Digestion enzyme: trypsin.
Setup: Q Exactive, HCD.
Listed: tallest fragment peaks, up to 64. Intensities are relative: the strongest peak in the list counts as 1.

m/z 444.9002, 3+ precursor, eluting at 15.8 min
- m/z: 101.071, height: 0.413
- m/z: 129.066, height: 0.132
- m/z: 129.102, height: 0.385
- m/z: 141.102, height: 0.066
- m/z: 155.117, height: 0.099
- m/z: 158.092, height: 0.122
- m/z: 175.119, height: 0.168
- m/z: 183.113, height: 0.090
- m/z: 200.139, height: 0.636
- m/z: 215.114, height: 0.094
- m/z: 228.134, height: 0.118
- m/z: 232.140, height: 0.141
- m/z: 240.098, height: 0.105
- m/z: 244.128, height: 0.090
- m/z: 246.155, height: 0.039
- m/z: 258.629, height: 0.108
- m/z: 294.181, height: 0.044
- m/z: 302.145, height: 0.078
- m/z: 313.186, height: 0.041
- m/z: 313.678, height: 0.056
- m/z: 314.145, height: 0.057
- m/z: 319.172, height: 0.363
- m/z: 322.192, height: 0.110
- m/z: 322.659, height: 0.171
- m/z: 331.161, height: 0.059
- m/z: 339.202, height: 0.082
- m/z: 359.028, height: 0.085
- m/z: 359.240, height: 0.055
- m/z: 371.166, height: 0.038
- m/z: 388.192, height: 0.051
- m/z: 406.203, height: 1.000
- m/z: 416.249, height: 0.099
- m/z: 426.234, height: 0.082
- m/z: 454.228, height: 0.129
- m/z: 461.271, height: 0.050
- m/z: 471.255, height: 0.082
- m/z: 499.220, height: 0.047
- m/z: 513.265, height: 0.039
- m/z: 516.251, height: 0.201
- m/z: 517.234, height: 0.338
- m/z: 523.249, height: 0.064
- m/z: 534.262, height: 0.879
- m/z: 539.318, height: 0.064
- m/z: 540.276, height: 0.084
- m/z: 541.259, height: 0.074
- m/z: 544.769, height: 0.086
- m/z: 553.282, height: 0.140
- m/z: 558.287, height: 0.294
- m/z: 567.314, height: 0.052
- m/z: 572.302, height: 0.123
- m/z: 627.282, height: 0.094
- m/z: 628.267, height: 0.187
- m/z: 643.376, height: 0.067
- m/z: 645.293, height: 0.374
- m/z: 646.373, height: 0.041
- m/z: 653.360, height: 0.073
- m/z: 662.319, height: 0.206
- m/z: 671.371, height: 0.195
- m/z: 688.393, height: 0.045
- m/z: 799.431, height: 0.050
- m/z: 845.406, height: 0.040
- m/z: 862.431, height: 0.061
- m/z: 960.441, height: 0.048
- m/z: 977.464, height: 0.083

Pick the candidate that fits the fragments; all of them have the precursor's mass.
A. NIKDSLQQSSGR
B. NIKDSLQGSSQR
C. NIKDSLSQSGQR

A
Series b and y, matched ions: 14 for A, 11 for B and 9 for C.

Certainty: 99%
Ion assignments: 175.119 -> y1 | 232.140 -> y2 | 319.172 -> y3 | 406.203 -> y4 | 534.262 -> y5 | 662.319 -> y6 | 862.431 -> y8 | 977.464 -> y9 | 553.282 -> y10++ | 228.134 -> b2 | 471.255 -> b4 | 558.287 -> b5 | 671.371 -> b6 | 799.431 -> b7 | 158.092 -> y1-NH3 | 215.114 -> y2-NH3 | 302.145 -> y3-NH3 | 388.192 -> y4-H2O | 516.251 -> y5-H2O | 517.234 -> y5-NH3 | 258.629 -> y5-H2O++ | 645.293 -> y6-NH3 | 322.659 -> y6-H2O++ | 845.406 -> y8-NH3 | 960.441 -> y9-NH3 | 544.769 -> y10-NH3++ | 339.202 -> b3-NH3 | 454.228 -> b4-NH3 | 540.276 -> b5-H2O | 541.259 -> b5-NH3 | 653.360 -> b6-H2O | 200.139 -> a2 | 643.376 -> a6 | 244.128 -> internal KD | 331.161 -> internal KDS | 101.071 -> imm Q